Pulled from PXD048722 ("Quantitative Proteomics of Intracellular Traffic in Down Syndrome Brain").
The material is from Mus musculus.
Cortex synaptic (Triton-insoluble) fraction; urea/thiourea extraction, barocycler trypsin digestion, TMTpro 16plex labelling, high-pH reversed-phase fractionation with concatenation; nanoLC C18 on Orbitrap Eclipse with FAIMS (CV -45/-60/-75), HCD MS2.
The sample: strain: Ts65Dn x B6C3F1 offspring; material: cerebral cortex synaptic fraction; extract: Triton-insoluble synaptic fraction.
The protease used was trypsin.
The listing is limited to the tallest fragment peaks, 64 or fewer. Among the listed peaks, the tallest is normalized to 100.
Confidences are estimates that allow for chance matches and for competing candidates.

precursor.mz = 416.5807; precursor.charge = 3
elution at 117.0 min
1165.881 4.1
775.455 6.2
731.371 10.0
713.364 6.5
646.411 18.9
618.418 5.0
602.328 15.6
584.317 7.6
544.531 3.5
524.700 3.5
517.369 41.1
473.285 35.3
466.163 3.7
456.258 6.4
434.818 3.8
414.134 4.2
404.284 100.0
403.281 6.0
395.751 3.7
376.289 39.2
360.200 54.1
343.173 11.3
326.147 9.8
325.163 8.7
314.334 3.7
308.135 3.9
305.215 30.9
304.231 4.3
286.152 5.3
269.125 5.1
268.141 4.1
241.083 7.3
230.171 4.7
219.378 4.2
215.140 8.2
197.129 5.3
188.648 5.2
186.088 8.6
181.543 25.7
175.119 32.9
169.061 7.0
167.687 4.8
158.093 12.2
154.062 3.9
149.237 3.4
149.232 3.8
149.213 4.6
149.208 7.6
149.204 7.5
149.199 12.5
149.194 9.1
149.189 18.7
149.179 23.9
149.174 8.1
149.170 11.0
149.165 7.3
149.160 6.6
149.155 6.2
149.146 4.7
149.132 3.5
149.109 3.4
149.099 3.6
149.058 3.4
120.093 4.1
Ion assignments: 404.284 b1, 360.200 y3, 517.369 b2, 376.289 a1, 473.285 y4, 175.119 y1, 305.215 tag ion, 646.411 b3, 602.328 y5, 158.093 y1-NH3, 343.173 y3-NH3, 731.371 y6, 186.088 int. GQ, 584.317 y5-H2O, 713.364 y6-H2O, 456.258 y4-NH3, 775.455 b4, 286.152 y2-NH3, 618.418 a3
Potential peptides:
- (+304.21)-VLEELGQR [99%]
PTMs: a TMTpro tag on the N-terminus | Formula: C48[13C]7H95N13[15N]2O17 | Bonds covered: 6 of 7 | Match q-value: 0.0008 | Source protein: Heat shock protein 105 kDa (Hsph1, Q61699) | Location: 716-723 | Protein's organism: Mus musculus | Observed mass: 1246.720 Da | Order not fixed by the main ion series: G6-Q7